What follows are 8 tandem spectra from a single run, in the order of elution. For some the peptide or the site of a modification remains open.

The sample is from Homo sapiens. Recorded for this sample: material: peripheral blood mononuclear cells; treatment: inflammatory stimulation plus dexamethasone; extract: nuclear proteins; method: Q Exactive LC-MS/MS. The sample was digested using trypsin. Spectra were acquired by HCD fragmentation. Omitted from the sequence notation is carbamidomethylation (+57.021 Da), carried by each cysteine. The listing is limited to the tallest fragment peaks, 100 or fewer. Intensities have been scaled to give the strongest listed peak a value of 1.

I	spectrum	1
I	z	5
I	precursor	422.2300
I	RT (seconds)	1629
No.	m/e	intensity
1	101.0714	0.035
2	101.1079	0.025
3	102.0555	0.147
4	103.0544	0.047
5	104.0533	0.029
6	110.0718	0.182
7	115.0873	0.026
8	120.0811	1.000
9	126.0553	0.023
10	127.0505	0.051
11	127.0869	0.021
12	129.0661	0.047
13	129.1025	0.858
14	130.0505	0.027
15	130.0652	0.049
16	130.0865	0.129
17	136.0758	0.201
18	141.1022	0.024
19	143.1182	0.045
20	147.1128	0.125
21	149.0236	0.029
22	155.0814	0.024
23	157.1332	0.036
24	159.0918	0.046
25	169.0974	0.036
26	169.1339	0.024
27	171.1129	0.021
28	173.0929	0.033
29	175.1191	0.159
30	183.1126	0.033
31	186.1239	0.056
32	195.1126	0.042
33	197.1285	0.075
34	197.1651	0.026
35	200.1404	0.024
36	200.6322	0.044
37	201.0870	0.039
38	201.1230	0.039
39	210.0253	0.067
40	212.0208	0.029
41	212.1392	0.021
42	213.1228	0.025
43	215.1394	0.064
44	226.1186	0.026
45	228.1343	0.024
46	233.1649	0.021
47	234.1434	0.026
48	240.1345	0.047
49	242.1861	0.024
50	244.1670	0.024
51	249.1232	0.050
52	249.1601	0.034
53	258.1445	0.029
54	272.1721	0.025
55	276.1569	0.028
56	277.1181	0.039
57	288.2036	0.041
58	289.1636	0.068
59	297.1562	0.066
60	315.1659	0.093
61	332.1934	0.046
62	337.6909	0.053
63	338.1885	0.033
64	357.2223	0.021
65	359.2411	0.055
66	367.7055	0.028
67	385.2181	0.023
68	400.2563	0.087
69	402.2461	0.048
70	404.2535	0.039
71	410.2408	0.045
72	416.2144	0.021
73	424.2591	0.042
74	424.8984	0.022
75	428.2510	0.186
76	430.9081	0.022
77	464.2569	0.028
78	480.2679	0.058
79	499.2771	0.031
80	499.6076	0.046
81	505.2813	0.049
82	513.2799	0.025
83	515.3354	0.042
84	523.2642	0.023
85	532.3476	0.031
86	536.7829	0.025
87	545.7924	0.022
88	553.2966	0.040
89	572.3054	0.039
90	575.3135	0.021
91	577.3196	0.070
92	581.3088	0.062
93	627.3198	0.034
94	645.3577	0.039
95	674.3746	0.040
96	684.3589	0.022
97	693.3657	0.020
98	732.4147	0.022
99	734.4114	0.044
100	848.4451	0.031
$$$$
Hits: {"KGEIFELKAELNSDKKEK selected as M+1": "90%"}
Intensity explained: 52%; Protein match: AP-1 complex subunit beta-1 (AP1B1, Q10567)
Assignments:
y1+ +K	147.1128
y2+ +E	276.1569
y3+ +K	404.2535
y4+ +K	532.3476
y6+ +SD	734.4114
y6++	367.7055
y7+ +N	848.4451
y9++ +EL	545.7924
y10++ +A	581.3088
y11++ +K	645.3577
b2+ +KG	186.1239
b3+ +E	315.1659
b4+ +I	428.2510
b5+ +F	575.3135
y1-H2O+	129.1025
y1-NH3+	130.0865
y2-H2O+	258.1445
y7-NH3++	416.2144
y9-H2O++	536.7829
y10-H2O++	572.3054
b2-NH3+	169.0974
b3-H2O+	297.1562
b4-H2O+	410.2408
a1+	101.1079
a4+	400.2563
E immonium	102.0555
F immonium	120.0811

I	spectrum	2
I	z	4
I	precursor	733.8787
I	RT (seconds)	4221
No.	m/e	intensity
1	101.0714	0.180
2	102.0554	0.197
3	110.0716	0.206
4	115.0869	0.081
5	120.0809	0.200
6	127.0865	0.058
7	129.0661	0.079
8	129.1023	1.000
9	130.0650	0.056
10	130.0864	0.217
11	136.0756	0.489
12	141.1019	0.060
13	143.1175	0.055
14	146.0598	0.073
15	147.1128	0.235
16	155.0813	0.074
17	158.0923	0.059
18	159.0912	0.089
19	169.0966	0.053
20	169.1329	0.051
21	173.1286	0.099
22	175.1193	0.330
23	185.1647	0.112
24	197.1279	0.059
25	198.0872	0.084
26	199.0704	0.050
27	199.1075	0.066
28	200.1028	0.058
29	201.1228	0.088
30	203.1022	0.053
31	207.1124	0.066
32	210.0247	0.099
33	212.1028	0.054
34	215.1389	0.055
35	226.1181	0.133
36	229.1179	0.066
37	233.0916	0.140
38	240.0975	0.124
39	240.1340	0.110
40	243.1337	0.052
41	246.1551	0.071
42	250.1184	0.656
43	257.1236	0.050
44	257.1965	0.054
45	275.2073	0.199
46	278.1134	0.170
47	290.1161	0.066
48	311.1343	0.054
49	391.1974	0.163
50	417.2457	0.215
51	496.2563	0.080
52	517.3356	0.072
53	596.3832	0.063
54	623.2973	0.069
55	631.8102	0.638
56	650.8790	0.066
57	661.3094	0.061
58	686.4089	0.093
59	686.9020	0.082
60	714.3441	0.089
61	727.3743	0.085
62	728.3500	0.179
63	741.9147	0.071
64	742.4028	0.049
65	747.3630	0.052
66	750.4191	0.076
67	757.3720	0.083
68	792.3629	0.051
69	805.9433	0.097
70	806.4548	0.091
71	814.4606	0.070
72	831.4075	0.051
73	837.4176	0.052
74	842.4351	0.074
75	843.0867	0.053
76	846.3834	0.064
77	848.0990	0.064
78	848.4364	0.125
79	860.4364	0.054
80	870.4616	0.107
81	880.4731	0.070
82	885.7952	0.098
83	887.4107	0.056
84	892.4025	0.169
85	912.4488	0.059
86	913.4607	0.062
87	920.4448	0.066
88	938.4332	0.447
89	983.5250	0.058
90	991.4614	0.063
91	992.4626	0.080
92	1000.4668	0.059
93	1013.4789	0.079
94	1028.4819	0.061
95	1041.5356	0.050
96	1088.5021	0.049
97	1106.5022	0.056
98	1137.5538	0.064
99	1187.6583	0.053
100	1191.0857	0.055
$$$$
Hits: {"NYLWREENAEQQALAAKREDLEKK": "90%"}
Intensity explained: 40%; Protein match: Structural maintenance of chromosomes protein 3 (SMC3, Q9UQE7)
Assignments:
y1+ +K	147.1128
y2+ +K	275.2073
y4+ +LE	517.3356
y10+	1187.6583
y11++ +L	650.8790
y12++ +A	686.4089
y13++ +Q	750.4191
y14++ +Q	814.4606
y21+++	848.0990
y22+++ +L	885.7952
b2+ +NY	278.1134
b3+ +L	391.1974
b7+	991.4614
y1-H2O+	129.1023
y1-NH3+	130.0864
y2-H2O+	257.1965
y13-NH3++	741.9147
y14-NH3++	805.9433
y15-NH3++	870.4616
a2+	250.1184
Q immonium	101.0714
E immonium	102.0554
Y immonium	136.0756
W immonium	159.0912
y21+++ 13C	848.4364

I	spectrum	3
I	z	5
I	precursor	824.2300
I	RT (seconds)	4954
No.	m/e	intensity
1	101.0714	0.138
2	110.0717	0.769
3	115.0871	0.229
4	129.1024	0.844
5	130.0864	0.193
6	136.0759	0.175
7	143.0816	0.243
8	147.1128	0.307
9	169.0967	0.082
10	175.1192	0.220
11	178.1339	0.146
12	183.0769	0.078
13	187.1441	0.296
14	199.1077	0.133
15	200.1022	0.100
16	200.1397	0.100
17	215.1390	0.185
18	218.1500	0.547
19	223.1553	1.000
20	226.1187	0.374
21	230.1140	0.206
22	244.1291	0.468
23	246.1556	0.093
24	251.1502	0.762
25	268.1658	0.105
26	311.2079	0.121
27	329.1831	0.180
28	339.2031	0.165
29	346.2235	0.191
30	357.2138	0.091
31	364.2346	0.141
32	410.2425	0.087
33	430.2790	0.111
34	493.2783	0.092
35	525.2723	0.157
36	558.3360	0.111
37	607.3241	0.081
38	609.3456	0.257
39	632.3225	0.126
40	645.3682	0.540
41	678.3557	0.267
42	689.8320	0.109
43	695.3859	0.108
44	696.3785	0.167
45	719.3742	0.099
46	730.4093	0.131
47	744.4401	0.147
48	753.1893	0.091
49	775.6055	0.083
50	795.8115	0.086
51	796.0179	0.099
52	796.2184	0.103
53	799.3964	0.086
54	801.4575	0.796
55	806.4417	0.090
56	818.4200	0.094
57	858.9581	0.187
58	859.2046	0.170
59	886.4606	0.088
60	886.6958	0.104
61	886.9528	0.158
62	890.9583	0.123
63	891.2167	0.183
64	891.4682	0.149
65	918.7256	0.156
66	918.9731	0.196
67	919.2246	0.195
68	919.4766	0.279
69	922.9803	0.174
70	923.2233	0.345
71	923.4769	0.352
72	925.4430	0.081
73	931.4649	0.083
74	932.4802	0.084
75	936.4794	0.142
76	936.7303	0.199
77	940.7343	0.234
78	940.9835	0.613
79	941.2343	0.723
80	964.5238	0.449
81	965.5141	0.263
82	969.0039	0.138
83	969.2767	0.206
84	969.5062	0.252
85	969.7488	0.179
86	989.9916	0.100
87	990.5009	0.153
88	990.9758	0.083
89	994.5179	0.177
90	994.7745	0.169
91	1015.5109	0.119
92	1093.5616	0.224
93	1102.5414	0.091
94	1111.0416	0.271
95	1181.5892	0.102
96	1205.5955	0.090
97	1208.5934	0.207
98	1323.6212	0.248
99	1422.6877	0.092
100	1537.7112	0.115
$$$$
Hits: {"AATLAQELEKFN[+0.9840]RDQKADQDRLDLEERKKVETEAK": "30%", "AATLAQ[+0.9840]ELEKFNRDQKADQDRLDLEERKKVETEAK": "20%", "AATLAQELEKFNRDQ[+0.9840]KADQDRLDLEERKKVETEAK": "15%", "AATLAQELEKFNRDQKADQ[+0.9840]DRLDLEERKKVETEAK": "15%"}
Too few site-determining ions to place the modification firmly.
Protein match: Structural maintenance of chromosomes protein 1A (SMC1A, Q14683)
Assignments, taking the likeliest candidate:
y1+ +K	147.1128
y2+ +A	218.1500
y10++	609.3456
y12++ +LE	730.4093
y17+++	696.3785
y32^5	775.6055
y33^5 +T	795.8115
b2+ +AA	143.0816
b3+ +T	244.1291
b4+ +L	357.2138
b16++	922.9803
y1-H2O+	129.1024
y1-NH3+	130.0864
y2-H2O+	200.1397
y3-H2O+	329.1831
b3-H2O+	226.1187
b4-H2O+	339.2031
b5-H2O+	410.2425
a2+	115.0871
Q immonium	101.0714
y33^5 13C	796.0179
y33^5 13C2	796.2184
b16++ 13C	923.4769

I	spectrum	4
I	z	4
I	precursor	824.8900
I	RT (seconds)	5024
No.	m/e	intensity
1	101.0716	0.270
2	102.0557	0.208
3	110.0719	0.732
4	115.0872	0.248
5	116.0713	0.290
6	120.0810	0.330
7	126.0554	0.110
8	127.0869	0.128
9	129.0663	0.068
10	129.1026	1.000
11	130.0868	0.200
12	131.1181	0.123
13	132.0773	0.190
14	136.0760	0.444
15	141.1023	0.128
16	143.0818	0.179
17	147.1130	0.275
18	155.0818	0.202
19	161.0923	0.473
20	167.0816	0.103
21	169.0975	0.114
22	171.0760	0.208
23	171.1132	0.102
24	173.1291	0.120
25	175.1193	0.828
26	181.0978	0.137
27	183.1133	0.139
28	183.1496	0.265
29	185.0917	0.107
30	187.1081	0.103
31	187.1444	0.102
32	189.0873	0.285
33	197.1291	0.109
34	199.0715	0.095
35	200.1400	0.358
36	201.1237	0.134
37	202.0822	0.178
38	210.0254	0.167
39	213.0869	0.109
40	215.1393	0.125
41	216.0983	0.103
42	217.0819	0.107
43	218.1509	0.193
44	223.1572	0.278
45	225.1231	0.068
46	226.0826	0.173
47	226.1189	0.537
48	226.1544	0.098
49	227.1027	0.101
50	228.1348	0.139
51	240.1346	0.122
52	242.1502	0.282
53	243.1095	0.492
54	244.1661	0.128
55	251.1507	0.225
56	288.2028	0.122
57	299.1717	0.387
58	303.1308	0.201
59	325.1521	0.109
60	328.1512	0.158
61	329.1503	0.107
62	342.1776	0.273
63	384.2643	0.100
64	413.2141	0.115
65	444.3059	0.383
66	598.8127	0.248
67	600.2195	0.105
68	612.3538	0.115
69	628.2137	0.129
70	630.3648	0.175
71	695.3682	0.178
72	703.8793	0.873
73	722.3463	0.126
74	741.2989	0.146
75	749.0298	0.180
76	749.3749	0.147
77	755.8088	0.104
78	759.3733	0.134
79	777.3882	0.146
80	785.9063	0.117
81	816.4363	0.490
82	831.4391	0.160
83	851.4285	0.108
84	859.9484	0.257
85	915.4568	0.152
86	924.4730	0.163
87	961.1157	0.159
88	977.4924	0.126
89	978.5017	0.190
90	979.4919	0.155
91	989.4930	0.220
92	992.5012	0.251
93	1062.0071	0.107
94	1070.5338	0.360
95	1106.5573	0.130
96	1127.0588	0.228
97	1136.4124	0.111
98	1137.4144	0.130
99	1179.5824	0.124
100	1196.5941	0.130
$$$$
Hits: {"TSNLSENCHLYEESPQPIGSLGHDADLRR selected as M+1": "80%", "TSNLSEN[+0.9840]CHLYEESPQPIGSLGHDADLRR": "10%"}
Either deamidation, or the instrument picked a heavier isotope.
Protein match: Protein TASOR (TASOR, Q9UK61)
Assignments, taking the likeliest candidate:
y1+ +R	175.1193
y3+ +LR	444.3059
y5+ +AD	630.3648
y11++	598.8127
y13++ +PI	703.8793
y15++ +PQ	816.4363
y16++ +S	859.9484
y17++ +E	924.4730
y19++ +YE	1070.5338
y20++ +L	1127.0588
b2+ +TS	189.0873
b3+ +N	303.1308
y5-H2O+	612.3538
y11-NH3+	1179.5824
y13-NH3++	695.3682
y16-NH3++	851.4285
y17-H2O++	915.4568
y19-NH3++	1062.0071
b2-H2O+	171.0760
a2+	161.0923
Q immonium	101.0716
E immonium	102.0557
H immonium	110.0719
Y immonium	136.0760

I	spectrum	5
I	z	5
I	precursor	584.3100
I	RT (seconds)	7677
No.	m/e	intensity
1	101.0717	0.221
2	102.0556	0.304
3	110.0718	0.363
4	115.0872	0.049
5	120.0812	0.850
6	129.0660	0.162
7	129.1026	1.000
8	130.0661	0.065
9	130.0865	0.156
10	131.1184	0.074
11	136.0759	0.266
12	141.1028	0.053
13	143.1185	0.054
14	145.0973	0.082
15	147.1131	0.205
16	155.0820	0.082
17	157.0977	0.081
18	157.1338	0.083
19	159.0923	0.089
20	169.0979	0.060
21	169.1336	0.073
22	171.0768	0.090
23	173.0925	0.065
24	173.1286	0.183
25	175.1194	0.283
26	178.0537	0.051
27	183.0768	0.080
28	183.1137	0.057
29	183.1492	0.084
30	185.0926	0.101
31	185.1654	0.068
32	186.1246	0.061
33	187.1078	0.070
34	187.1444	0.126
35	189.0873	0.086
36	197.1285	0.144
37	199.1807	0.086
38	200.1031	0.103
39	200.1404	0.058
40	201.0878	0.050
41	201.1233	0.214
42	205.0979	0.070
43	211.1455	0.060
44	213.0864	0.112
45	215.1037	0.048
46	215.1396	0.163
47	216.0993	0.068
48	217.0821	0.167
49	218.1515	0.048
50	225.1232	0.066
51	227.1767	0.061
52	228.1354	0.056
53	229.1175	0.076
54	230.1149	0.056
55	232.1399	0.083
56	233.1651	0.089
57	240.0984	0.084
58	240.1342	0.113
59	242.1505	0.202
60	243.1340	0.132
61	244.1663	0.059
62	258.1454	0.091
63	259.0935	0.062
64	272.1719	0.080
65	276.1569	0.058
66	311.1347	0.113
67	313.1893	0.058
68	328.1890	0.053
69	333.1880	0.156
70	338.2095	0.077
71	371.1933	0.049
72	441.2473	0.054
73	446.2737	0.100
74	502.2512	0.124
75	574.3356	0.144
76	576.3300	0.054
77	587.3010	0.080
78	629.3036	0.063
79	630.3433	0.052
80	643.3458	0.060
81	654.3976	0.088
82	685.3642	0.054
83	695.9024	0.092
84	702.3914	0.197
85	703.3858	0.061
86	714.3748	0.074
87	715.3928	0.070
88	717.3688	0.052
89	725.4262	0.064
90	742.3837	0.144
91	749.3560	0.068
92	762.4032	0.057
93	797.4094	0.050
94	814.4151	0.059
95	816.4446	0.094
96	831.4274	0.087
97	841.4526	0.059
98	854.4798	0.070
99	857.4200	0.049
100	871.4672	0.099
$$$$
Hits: {"TDIFGVEETAIGKKIGEEEIQKPEEK": "90%"}
Intensity explained: 32%; Protein match: Splicing factor 3A subunit 1 (SF3A1, Q15459)
Assignments:
y1+ +K	147.1131
y2+ +E	276.1569
y4+ +PE	502.2512
y5+ +K	630.3433
y15++	871.4672
y20+++	762.4032
y22+++ +GV	814.4151
b2+ +TD	217.0821
y1-H2O+	129.1026
y1-NH3+	130.0865
y2-H2O+	258.1454
y2-NH3++	130.0661
y6-NH3++	371.1933
a2+	189.0873
Q immonium	101.0717
E immonium	102.0556
F immonium	120.0812

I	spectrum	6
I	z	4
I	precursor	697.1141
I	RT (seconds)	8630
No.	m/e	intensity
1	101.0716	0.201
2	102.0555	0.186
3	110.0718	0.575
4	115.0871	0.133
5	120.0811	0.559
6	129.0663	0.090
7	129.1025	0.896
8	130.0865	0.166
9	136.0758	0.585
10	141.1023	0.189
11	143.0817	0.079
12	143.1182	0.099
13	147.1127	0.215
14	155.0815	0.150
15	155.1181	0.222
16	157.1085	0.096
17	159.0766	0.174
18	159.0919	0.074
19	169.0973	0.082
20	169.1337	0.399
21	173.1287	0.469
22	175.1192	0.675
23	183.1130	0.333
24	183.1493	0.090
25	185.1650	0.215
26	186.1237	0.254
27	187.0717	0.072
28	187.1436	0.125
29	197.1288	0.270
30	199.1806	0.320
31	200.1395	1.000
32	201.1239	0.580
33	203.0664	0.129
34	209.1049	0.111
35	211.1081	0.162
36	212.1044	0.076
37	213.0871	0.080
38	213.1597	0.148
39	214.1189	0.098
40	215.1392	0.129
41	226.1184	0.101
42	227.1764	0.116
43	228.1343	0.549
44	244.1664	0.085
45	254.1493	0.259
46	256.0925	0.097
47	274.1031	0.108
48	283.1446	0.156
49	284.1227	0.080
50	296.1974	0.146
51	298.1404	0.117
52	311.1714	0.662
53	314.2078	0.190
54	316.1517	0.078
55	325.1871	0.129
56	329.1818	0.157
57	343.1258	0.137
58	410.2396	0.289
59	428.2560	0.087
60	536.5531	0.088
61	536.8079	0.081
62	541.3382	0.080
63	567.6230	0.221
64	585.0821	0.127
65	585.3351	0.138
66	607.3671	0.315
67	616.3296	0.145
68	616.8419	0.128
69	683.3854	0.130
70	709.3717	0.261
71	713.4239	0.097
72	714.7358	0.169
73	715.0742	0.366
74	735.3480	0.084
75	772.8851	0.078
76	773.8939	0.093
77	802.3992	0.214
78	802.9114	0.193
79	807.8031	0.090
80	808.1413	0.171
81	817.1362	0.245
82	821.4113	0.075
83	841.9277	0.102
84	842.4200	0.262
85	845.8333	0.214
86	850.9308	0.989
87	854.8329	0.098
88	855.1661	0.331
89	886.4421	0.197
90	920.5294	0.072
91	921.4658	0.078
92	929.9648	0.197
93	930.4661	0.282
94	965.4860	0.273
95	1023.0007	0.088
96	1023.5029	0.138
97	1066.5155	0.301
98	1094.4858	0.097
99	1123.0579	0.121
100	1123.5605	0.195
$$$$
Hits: {"NLTVILSDASAPGEGEHKIMDYIRR": "99%"}
Intensity explained: 63%; Protein match: 5'-3' exoribonuclease 2 (XRN2, Q9H0D6)
Assignments:
y1+ +R	175.1192
y4+ +YIR	607.3671
y11++	709.3717
y12++ +E	773.8939
y13++ +G	802.3992
y14++ +P	850.9308
y14+++	567.6230
y15++ +A	886.4421
y16++ +S	929.9648
y17++ +A	965.4860
y18++ +D	1023.0007
y19++ +S	1066.5155
y20++ +L	1123.0579
b2+ +NL	228.1343
b3+ +T	329.1818
b5+ +VI	541.3382
y1-H2O+	157.1085
y14-H2O++	841.9277
y14-NH3++	842.4200
b2-NH3+	211.1081
b3-H2O+	311.1714
b4-H2O+	410.2396
a2+	200.1395
int(AP-CO)	141.1023
int(PG)	155.0815
int(AS)	159.0766
int(AP)	169.0973
int(TV-CO)	173.1287
int(TV-H2O)	183.1130
int(VI-CO)	185.1650
int(DA)	187.0717
int(LT-CO)	187.1436
int(LT-H2O)	197.1288
int(IL-CO)	199.1806
int(TV)	201.1239
int(SD)	203.0664
int(VI)	213.1597
int(LT)	215.1392
int(APG)	226.1184
int(IL)	227.1764
int(SDA-H2O)	256.0925
int(SDA)	274.1031
int(PGE)	284.1227
int(LTV-H2O)	296.1974
int(LSD-H2O)	298.1404
int(LTV)	314.2078
int(LSD)	316.1517
E immonium	102.0555
H immonium	110.0718
Y immonium	136.0758
y16++ 13C	930.4661
y18++ 13C	1023.5029
y20++ 13C	1123.5605

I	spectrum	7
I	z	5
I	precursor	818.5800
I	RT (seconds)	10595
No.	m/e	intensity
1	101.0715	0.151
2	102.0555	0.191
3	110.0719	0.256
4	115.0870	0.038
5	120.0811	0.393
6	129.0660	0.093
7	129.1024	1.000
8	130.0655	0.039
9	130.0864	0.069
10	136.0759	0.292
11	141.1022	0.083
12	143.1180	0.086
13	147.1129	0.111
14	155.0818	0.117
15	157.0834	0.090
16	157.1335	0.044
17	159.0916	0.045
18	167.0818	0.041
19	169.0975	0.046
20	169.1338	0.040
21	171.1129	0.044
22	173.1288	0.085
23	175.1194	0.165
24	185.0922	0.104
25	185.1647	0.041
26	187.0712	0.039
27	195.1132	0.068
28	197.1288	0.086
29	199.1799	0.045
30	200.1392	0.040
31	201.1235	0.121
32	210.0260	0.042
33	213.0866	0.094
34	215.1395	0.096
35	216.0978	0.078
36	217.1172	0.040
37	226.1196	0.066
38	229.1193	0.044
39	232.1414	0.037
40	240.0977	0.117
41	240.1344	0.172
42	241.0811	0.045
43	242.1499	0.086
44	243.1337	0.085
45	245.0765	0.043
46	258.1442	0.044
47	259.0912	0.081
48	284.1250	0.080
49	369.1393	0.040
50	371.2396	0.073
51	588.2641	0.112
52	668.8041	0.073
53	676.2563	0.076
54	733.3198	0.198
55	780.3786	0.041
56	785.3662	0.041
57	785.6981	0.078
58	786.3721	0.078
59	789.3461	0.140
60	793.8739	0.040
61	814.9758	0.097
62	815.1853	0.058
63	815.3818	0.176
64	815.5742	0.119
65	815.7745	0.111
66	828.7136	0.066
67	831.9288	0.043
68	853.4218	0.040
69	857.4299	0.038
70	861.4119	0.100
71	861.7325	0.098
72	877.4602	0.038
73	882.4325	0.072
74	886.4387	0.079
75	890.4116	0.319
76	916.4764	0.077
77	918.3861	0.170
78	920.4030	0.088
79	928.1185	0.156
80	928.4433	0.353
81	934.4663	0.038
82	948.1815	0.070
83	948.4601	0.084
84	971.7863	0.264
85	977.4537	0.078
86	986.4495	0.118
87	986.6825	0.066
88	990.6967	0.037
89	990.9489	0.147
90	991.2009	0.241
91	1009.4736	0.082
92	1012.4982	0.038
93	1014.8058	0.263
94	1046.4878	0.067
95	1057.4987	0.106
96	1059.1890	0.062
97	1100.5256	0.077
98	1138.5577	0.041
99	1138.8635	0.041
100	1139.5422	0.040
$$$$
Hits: {"KGDMDELEKEMLSVEKARQEFEERMEEESQSQGR selected as M+1": "90%"}
Intensity explained: 33%; Protein match: Structural maintenance of chromosomes protein 1A (SMC1A, Q14683)
Assignments:
y1+ +R	175.1194
y2+ +G	232.1414
y8+	920.4030
y11++ +RME	668.8041
y12++ +E	733.3198
y19+++	785.3662
y21+++ +VE	861.4119
y22+++ +S	890.4116
y23+++ +L	928.1185
y24+++ +M	971.7863
y25+++ +E	1014.8058
y26+++ +K	1057.4987
y27+++ +E	1100.5256
b6+	676.2563
b7+ +L	789.3461
b8+ +E	918.3861
b9+ +K	1046.4878
b10++ +E	588.2641
b2-NH3+	169.0975
b3-NH3+	284.1250
precursor-NH3^5	814.9758
Q immonium	101.0715
E immonium	102.0555
F immonium	120.0811
y19+++ 13C	785.6981

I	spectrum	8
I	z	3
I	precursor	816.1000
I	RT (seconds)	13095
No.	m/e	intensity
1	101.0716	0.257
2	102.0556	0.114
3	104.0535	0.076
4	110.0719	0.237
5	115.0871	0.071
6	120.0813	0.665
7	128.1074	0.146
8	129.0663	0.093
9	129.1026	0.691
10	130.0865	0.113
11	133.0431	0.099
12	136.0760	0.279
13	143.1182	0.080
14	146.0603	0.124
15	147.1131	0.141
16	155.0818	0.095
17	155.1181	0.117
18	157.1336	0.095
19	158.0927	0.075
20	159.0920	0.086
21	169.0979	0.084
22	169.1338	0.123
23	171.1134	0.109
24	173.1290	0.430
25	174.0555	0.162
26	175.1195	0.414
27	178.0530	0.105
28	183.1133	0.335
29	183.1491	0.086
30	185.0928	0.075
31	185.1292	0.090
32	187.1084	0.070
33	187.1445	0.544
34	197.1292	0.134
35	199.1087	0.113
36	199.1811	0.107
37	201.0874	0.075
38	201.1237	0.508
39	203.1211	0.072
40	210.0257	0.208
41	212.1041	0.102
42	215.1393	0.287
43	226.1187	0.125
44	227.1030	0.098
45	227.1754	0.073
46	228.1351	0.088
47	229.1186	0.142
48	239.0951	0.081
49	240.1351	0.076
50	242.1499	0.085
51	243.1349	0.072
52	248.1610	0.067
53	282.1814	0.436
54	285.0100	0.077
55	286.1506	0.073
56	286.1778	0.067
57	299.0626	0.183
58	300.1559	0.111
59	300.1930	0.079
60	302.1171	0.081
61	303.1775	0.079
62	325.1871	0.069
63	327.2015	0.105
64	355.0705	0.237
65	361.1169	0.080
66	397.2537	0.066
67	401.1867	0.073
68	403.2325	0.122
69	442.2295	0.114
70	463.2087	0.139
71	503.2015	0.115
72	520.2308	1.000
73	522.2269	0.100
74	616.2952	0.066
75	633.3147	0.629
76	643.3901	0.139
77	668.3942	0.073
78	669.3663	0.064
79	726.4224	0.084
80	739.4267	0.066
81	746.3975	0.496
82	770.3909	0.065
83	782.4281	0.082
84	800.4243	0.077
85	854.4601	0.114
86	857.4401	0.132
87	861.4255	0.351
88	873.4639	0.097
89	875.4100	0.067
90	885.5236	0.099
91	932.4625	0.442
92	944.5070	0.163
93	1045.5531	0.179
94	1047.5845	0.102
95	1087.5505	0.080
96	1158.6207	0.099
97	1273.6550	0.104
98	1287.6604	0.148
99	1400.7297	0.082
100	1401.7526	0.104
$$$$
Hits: {"VTVMSTINPTKDLLADLIGCQR selected as M+1": "90%"}
Intensity explained: 56%; Protein match: Serine/threonine-protein kinase PRP4 homolog (PRP4K, Q13523)
Assignments:
y1+ +R	175.1195
y2+ +Q	303.1775
y3+ +C	463.2087
y4+ +G	520.2308
y5+ +I	633.3147
y6+ +L	746.3975
y7+ +D	861.4255
y8+ +A	932.4625
y9+ +L	1045.5531
y10+ +L	1158.6207
y11+ +D	1273.6550
y12+ +K	1401.7526
y14++ +PT	800.4243
b2+ +VT	201.1237
b3+ +V	300.1930
b12+	1287.6604
y1-NH3+	158.0927
y2-NH3+	286.1506
y4-NH3+	503.2015
b2-H2O+	183.1133
b3-H2O+	282.1814
a2+	173.1290
int(IG-CO)	143.1182
int(LA-CO)	157.1336
int(IG)	171.1134
int(LA)	185.1292
int(TI-CO)	187.1445
int(TI-H2O)	197.1292
int(PT)	199.1087
int(LL-CO)	199.1811
int(NP)	212.1041
int(TI)	215.1393
int(LL)	227.1754
int(IN)	228.1351
int(DL)	229.1186
int(LAD)	300.1559
int(INP)	325.1871
int(PTK)	327.2015
int(PTKD)	442.2295
int(PTKDLL)	668.3942
Q immonium	101.0716
M immonium	104.0535
C(cam) immonium	133.0431